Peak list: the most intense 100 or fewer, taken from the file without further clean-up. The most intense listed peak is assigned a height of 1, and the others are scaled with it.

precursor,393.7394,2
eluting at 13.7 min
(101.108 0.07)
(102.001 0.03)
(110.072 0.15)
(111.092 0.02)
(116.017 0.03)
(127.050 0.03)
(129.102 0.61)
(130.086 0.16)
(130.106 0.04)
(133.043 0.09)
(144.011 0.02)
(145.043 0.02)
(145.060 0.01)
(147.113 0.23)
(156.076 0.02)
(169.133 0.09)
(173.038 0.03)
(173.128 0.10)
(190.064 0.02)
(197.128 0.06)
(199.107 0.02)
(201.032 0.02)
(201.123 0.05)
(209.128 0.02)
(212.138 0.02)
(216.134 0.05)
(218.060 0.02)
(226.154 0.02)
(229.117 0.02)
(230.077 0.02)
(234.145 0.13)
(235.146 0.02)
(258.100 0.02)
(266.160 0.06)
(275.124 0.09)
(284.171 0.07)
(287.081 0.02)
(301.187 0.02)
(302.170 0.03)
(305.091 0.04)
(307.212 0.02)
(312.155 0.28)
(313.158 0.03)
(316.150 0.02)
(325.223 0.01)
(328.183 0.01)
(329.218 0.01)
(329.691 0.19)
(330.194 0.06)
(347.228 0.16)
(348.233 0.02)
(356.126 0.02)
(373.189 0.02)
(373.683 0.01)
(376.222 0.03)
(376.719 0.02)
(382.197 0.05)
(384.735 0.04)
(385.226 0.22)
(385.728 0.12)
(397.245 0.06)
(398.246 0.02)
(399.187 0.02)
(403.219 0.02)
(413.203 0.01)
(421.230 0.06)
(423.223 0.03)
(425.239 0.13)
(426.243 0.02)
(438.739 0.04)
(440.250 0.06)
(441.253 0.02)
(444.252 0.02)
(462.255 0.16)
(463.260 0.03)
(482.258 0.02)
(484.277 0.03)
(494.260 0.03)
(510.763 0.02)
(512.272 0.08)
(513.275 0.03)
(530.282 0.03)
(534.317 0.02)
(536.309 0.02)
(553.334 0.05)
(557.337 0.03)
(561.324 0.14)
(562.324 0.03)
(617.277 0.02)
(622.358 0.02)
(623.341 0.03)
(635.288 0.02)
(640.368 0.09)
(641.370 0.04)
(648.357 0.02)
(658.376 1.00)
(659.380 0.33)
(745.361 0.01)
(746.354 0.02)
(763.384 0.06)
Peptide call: KPVVTDK
Assignment confidence: 70%
Alternative assignments: anything else [30%]
Peak assignments:
147.113,y1
462.255,y4
561.324,y5
658.376,y6
329.691,y6(2+)
226.154,b2
325.223,b3
640.368,b6
129.102,y1-H2O
130.086,y1-NH3
209.128,b2-NH3
307.212,b3-H2O
622.358,b6-H2O
623.341,b6-NH3
101.108,a1
384.735,prec-H2O(2+)
385.226,prec-NH3(2+)
316.150,VTD internal
397.245,PVVT internal
512.272,PVVTD internal
130.106,y1-H2O iso1
330.194,y6(2+) iso1
385.728,prec-NH3(2+) iso1
398.246,PVVT internal iso1
463.260,y4 iso1
513.275,PVVTD internal iso1
562.324,y5 iso1
641.370,b6 iso1
659.380,y6 iso1

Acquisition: Digestion: trypsin. The instrument was Q Exactive.